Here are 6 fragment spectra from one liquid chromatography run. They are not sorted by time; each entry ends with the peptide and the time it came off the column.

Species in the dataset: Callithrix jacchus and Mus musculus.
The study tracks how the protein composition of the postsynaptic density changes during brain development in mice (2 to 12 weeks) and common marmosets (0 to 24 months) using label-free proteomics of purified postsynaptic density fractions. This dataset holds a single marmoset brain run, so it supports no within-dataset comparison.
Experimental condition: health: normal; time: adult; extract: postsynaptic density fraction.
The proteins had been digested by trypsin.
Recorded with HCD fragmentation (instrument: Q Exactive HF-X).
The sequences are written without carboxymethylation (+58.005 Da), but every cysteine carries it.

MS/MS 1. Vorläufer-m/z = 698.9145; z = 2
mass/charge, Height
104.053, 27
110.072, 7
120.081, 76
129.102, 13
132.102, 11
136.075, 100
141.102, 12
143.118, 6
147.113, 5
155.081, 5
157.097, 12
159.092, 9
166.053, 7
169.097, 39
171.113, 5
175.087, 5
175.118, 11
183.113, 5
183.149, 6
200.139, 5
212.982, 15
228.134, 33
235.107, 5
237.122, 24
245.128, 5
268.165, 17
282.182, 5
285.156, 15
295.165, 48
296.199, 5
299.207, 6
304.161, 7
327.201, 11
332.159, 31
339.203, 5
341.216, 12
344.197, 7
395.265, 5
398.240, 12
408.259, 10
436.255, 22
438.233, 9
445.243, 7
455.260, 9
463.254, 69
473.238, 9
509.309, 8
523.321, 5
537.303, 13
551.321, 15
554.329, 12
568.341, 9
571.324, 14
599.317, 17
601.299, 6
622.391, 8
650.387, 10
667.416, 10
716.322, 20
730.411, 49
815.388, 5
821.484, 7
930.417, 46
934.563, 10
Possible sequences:
1) GVAVNLIPGLPAYI (99%)
Ion assignments: 136.08 = imm. Y, 463.25 = y4, 730.41 = y7, 295.17 = y2, 228.13 = b3, 332.16 = internal-PAY, 436.26 = internal-PGLPA, 599.32 = internal-PGLPAY, 268.17 = internal-IPG, 285.16 = internal-AVN, 537.30 = b6-NH3, 129.10 = a2, 341.22 = internal-NLI, 398.24 = internal-AVNL, 554.33 = b6, 157.10 = b2, 132.10 = y1, 327.20 = b4, 667.42 = b7, 650.39 = b7-NH3, 934.56 = b10, 821.48 = b9, 445.24 = y4-H2O, 299.21 = a4, 339.20 = internal-GLPA, 200.14 = a3, 282.18 = internal-LPA
RT: 227.1 min

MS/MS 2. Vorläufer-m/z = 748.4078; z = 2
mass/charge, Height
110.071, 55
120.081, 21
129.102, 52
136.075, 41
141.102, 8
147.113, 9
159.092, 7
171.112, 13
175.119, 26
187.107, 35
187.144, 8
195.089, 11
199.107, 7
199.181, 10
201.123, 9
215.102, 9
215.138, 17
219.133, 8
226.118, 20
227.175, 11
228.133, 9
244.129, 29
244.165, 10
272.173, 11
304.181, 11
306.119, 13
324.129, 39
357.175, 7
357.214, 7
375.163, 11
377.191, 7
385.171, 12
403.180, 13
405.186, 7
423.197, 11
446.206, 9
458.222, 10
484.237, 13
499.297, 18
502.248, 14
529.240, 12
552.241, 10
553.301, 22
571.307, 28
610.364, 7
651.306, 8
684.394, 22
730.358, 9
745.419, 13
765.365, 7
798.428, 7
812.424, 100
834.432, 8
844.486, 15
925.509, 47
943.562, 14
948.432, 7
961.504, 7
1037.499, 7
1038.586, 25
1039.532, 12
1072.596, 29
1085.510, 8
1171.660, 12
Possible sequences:
1) DVDKLLPTDNLPR (99%)
Ion assignments: 812.42 = y7, 925.51 = y8, 187.11 = a2, 571.31 = b5, 175.12 = y1, 1038.59 = y9, 684.39 = b6, 553.30 = b5-H2O, 499.30 = y4, 272.17 = y2, 458.22 = b4, 215.10 = b2, 357.21 = internal-DKL
RT: 195.9 min

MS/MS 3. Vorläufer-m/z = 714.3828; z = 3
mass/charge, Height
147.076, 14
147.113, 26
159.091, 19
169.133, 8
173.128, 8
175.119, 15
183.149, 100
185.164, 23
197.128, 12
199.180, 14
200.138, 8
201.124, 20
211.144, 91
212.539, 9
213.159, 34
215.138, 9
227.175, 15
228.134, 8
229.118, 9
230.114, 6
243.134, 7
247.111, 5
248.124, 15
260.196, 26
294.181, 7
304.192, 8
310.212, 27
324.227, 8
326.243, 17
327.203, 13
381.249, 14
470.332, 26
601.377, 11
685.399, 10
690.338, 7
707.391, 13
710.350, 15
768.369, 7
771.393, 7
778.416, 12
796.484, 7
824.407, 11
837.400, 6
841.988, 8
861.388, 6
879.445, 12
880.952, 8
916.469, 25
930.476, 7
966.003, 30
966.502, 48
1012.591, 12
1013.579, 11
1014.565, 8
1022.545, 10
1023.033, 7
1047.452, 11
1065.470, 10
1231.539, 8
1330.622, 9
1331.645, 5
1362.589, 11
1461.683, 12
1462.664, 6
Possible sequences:
1) PLVALLDGRDCTVEMPILK (99%)
Ion assignments: 183.15 = a2, 211.14 = b2, 966.50 = y17++ M+1, 213.16 = internal-LV, 966.00 = y17++, 310.21 = b3, 470.33 = y4, 147.11 = y1, 260.20 = y2, 916.47 = y16++, 185.16 = internal-LV-CO, 201.12 = internal-TV, 710.35 = y12++, 227.18 = internal-LL, 381.25 = b4, 199.18 = internal-LL-CO, 601.38 = y5, 824.41 = y14++, 1022.55 = y18++, 229.12 = internal-LD, 173.13 = internal-TV-CO, 880.95 = y15++, 324.23 = internal-PIL
RT: 221.0 min

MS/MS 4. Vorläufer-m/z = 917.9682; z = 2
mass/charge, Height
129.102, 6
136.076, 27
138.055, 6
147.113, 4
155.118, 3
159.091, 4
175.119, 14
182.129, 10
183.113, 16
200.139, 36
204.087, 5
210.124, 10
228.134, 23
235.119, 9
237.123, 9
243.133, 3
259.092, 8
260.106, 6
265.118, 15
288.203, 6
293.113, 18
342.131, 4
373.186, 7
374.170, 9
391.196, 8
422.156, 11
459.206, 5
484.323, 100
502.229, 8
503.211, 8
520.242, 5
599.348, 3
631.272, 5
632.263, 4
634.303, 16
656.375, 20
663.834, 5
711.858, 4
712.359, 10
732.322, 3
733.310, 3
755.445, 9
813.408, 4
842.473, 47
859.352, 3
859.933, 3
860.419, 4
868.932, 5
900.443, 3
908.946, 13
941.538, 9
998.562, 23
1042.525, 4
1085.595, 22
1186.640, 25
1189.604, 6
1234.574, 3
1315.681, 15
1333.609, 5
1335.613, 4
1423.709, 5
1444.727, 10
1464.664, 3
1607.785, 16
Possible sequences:
1) QVYEETSGVSVGDPVLR (99%)
Ion assignments: 484.32 = y4, 842.47 = y8, 200.14 = a2, 136.08 = imm. Y, 1186.64 = y12, 228.13 = b2, 998.56 = y10, 1085.60 = y11, 656.38 = y6, 293.11 = internal-YE, 1607.79 = y15, 265.12 = internal-YE-CO, 1315.68 = y13, 175.12 = y1, 422.16 = internal-YEE, 210.12 = b2-H2O, 1444.73 = y14, 374.17 = b3-NH3, 941.54 = y9, 755.45 = y7, 259.09 = internal-EE, 503.21 = b4-NH3, 502.23 = b4-H2O, 391.20 = b3, 373.19 = b3-H2O, 288.20 = y2, 520.24 = b4, 631.27 = b5-H2O, 733.31 = b6-NH3, 599.35 = y5, 732.32 = b6-H2O
RT: 193.2 min

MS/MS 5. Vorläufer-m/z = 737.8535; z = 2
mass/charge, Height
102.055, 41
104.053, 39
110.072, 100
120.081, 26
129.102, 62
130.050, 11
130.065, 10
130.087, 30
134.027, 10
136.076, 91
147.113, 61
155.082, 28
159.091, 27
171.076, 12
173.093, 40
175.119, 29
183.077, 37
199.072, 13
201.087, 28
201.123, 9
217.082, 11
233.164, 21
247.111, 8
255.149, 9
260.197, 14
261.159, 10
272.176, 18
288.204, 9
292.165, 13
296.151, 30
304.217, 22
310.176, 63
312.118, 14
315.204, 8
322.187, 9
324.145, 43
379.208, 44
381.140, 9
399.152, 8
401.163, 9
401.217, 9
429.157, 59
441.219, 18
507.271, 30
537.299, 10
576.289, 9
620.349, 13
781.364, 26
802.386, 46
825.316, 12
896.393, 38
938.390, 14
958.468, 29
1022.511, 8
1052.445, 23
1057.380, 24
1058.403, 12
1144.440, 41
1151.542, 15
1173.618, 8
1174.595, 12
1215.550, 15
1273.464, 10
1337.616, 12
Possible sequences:
1) HWENEELNYIK (99%)
Ion assignments: 110.07 = imm. H, 136.08 = imm. Y, 129.10 = y1-H2O, 147.11 = y1, 324.15 = b2, 102.06 = imm. E, 130.09 = y1-NH3, 296.15 = a2, 159.09 = imm. W, 1052.45 = b8, 1151.54 = y9, 260.20 = y2, 938.39 = b7, 825.32 = b6, 1337.62 = y10, 537.30 = y4, 576.29 = y9++, 1022.51 = y8
RT: 180.0 min

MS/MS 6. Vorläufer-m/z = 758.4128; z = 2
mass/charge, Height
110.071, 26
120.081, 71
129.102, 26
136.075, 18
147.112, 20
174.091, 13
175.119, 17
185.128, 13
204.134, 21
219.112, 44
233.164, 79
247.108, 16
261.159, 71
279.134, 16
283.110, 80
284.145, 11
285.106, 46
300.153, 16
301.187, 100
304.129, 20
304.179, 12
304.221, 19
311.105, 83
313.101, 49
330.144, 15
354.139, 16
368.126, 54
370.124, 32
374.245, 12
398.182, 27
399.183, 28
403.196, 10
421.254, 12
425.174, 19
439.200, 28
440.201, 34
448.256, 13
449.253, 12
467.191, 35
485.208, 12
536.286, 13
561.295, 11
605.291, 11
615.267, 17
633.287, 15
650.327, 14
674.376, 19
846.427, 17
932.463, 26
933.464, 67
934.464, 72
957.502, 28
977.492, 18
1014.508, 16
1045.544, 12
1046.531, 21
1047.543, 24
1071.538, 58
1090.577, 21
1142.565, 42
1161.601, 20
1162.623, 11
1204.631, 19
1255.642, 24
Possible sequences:
1) FILAGGPADLSGELR (99%)
Ion assignments: 233.16 = a2, 120.08 = imm. F, 261.16 = b2, 1071.54 = y11, 1142.57 = y12, 957.50 = y9, 1255.64 = y13, 674.38 = y6, 175.12 = y1, 1014.51 = y10, 300.15 = internal-ADL, 536.29 = y11++, 374.25 = b3, 561.30 = y5
RT: 210.4 min